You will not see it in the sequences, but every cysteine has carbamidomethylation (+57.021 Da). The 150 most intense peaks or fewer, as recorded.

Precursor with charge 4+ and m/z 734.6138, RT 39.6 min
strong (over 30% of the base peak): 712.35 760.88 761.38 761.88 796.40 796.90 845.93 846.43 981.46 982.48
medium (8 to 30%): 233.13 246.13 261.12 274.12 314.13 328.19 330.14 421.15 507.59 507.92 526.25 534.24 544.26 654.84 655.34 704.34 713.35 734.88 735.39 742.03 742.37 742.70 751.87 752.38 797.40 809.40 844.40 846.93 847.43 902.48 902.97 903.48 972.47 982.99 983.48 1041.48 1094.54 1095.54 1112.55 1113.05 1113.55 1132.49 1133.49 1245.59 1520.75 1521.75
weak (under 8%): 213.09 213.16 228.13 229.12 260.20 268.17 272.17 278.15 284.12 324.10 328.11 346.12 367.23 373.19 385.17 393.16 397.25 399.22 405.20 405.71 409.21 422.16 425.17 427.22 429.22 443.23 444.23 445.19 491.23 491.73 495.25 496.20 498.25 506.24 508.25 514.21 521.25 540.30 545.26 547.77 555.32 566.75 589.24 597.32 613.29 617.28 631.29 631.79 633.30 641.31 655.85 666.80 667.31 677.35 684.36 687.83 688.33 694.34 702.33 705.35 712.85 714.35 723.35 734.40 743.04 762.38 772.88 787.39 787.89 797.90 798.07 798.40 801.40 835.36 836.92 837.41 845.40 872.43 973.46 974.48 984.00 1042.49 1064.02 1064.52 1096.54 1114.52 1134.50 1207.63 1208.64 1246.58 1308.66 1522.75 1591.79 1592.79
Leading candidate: VVETDPAPYCIVAPDTIIHCEGTHIK
Match confidence: confident
Molecular formula: C129H203N33O41S2
Mass error: +0.2 ppm
Explained intensity: 84%
Backbone bonds with an ion: 19 of 25
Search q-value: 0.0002
Order not fixed by the main ion series: V1-E3, T4-D5, P14-D15, G22-T23, I25-K26
Matched peaks: y(2)+ 260.20, y(3)+ 397.25, y(5)+ 555.32, y(6)+ 684.36, y(7)+ 844.40, y(8)+ 981.46, y(8)++ 491.23, y(9)+ 1094.54, y(9)++ 547.77, y(10)+ 1207.63, y(11)+ 1308.66, y(11)++ 654.84, y(13)+ 1520.75, y(13)++ 760.88, y(13)+++ 507.59, y(14)+ 1591.79, y(14)++ 796.40, y(15)++ 845.93, y(16)++ 902.48, y(17)++ 982.48, y(18)++ 1064.02, y(19)++ 1112.55, y(19)+++ 742.03, y(21)+++ 798.07, b(3)+ 328.19, b(5)+ 544.26, b(6)+ 641.31, b(7)+ 712.35, b(8)+ 809.40, b(9)+ 972.47, b(10)+ 1132.49, b(11)+ 1245.59, y(13)-H2O++ 751.87, y(13)-NH3++ 752.38, y(14)-H2O++ 787.39, y(15)-H2O++ 836.92, y(15)-NH3++ 837.41, b(5)-H2O+ 526.25, b(7)-H2O+ 694.34, int. DP 213.09, int. IV 213.16, int. VE 229.12, int. PY-CO 233.13, int. CI-CO 246.13, int. PY 261.12, int. VAP 268.17, int. CI 274.12, int. DPA 284.12, int. TDP 314.13, int. YC 324.10, int. ETD-H2O 328.11, int. ETD 346.12, int. CIV 373.19, int. TDPA 385.17, int. PYC 421.15, int. PDTI 427.22, int. CIVA 444.23, int. PYCI 534.24, int. PDTII 540.30, int. PAPYC 589.24, int. PYCIV 633.30, int. PAPYCI 702.33, int. PYCIVA 704.34, int. PYC isotope 422.16, y(8)++ isotope 491.73, y(13)+++ isotope 507.92, y(13)+++ 2nd isotope 508.25, b(5)+ isotope 545.26, y(11)++ isotope 655.34, y(11)++ 2nd isotope 655.85, b(7)+ isotope 713.35, b(7)+ 2nd isotope 714.35, y(19)+++ isotope 742.37, y(19)+++ 2nd isotope 742.70, y(19)+++ 3rd isotope 743.04, y(13)++ isotope 761.38, y(13)++ 2nd isotope 761.88, y(13)++ 3rd isotope 762.38, y(14)-H2O++ isotope 787.89, y(14)++ isotope 796.90, y(14)++ 2nd isotope 797.40, y(14)++ 3rd isotope 797.90, y(21)+++ isotope 798.40, y(7)+ isotope 845.40, y(15)++ isotope 846.43, y(15)++ 2nd isotope 846.93, y(15)++ 3rd isotope 847.43, y(16)++ isotope 902.97, y(16)++ 2nd isotope 903.48, b(9)+ isotope 973.46, y(17)++ isotope 982.99, y(18)++ isotope 1064.52, y(9)+ isotope 1095.54, y(9)+ 2nd isotope 1096.54, y(19)++ isotope 1113.05, y(19)++ 2nd isotope 1113.55, b(10)+ isotope 1133.49, b(10)+ 2nd isotope 1134.50, y(10)+ isotope 1208.64, y(13)+ isotope 1521.75, y(13)+ 2nd isotope 1522.75, y(14)+ isotope 1592.79

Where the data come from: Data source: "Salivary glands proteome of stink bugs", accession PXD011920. Experimental condition: material: salivary glands (mature females); extract: soluble protein, trypsin digest. Peptides were produced with trypsin as the protease. Measurements were performed with Q Exactive Plus as the instrument.